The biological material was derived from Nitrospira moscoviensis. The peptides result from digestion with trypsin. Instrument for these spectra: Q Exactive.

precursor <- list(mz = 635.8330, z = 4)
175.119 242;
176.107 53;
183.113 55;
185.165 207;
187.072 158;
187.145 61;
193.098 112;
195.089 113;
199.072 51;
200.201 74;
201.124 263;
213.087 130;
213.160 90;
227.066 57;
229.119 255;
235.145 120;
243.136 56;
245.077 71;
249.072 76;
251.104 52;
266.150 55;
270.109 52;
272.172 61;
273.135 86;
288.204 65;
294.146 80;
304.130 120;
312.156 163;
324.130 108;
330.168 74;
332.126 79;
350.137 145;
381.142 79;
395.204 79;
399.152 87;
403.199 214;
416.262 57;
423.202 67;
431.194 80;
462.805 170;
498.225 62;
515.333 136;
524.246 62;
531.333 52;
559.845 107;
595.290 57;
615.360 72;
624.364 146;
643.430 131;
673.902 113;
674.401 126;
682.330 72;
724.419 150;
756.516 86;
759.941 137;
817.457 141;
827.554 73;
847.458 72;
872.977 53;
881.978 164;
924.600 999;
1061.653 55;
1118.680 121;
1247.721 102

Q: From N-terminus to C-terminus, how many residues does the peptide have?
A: 23 residues.

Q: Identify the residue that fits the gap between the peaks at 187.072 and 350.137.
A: Gap 163.065: tyrosine (Y), residue mass 163.063.

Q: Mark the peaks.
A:
- y1 +R, 175.12
- y2 +L, 288.20
- y3 +Q, 416.26
- y4 +V, 515.33
- y5 +K, 643.43
- y6 +L, 756.52
- y7 +A, 827.55
- y8 +P, 924.60
- y8^2+, 462.81
- y9 +H, 1061.65
- y9^2+, 531.33
- y10 +G, 1118.68
- y10^2+, 559.85
- y11 +E, 1247.72
- y11^2+, 624.36
- y12^2+ +V, 673.90
- y13^2+ +T, 724.42
- y14^2+ +A, 759.94
- y15^2+ +D, 817.46
- y16^2+ +E, 881.98
- b2 +EG, 187.07
- b3 +Y, 350.14
- y11-H2O^2+, 615.36
- y16-H2O^2+, 872.98
- b3-H2O, 332.13
- b4-H2O, 431.19
- int. TV-H2O, 183.11
- int. GH, 195.09
- int. TV, 201.12
- int. ED-H2O, 227.07
- int. VE, 229.12
- int. ED, 245.08
- int. VET-H2O, 312.16
- int. EGH, 324.13
- int. VET, 330.17
- int. VEGH, 423.20
- y12^2+ M+1, 674.40

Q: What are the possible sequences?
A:
1. EGYVETVEDATVEGHPALKVQLR - near certain

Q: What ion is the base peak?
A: Peak m/z 924.600 -> y8: the last 8 residues (PALKVQLR), charge 1+.

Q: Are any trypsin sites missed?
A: n = 1; after K19.

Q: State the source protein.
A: Small ribosomal subunit protein uS8 (rpsH, A0A0K2G9M0), residues 42 to 64.